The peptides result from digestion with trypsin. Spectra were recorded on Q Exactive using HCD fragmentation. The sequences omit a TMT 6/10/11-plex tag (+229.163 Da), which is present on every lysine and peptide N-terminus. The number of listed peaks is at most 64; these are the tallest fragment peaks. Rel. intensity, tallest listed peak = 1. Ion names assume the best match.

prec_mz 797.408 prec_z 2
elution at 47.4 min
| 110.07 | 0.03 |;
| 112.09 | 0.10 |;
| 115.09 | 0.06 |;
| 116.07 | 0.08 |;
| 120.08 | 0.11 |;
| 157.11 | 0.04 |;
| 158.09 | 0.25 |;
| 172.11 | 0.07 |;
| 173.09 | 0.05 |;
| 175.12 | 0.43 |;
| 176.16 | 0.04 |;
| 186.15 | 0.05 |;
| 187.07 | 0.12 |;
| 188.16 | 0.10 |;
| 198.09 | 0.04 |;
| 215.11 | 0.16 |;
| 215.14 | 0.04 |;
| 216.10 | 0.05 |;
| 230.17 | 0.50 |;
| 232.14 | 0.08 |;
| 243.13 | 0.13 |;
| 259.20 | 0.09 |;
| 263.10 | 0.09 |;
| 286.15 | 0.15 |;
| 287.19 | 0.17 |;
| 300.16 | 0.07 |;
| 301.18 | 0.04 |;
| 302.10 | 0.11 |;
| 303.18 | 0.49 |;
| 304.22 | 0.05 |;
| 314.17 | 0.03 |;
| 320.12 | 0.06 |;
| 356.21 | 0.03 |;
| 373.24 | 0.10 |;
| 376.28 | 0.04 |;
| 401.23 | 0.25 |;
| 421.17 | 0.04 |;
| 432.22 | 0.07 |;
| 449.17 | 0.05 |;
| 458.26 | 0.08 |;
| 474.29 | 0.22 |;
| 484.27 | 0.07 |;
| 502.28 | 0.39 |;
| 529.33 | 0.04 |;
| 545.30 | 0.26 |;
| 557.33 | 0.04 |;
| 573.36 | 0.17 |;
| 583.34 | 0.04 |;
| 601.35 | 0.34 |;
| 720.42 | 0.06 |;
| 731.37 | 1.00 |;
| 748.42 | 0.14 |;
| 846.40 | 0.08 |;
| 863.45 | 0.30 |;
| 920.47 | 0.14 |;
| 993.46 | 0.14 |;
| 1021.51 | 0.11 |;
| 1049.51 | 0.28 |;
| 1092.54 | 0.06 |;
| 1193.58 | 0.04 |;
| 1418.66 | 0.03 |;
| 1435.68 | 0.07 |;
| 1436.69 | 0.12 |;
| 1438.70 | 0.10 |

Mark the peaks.
175.12	y1 +R
232.14	y2 +G
303.18	y3 +A
432.22	y4 +E
545.30	y5 +L
731.37	y7 +GE
846.40	y8 +D
993.46	y9 +F
1092.54	y10 +V
1193.58	y11 +T
287.19	b1 +G
401.23	b2 +N
502.28	b3 +T
601.35	b4 +V
748.42	b5 +F
863.45	b6 +D
920.47	b7 +G
1049.51	b8 +E
157.11	y1-18
158.09	y1-17
215.11	y2-17
286.15	y3-17
484.27	b3-18
583.34	b4-18
259.20	a1
373.24	a2
474.29	a3
573.36	a4
720.42	a5
1021.51	a8
187.07	int(GE)
198.09	int(NT-18)
215.14	int(EL-28)
216.10	int(NT)
243.13	int(EL)
263.10	int(FD)
300.16	int(GEL)
302.10	int(DGE)
314.17	int(LEA)
320.12	int(FDG)
449.17	int(FDGE)
112.09	imm(R-17)
120.08	imm(F)
230.17	tag ion

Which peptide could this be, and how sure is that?
GNTVFDGELEAGR
Reliability: 99%

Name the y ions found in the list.
y1, y2, y3, y4, y5, y7, y8, y9, y10 and y11.

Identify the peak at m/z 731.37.
At m/z 731.37: y7, corresponding to the last 7 residues (GELEAGR), charge 1+.

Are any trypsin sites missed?
There are none.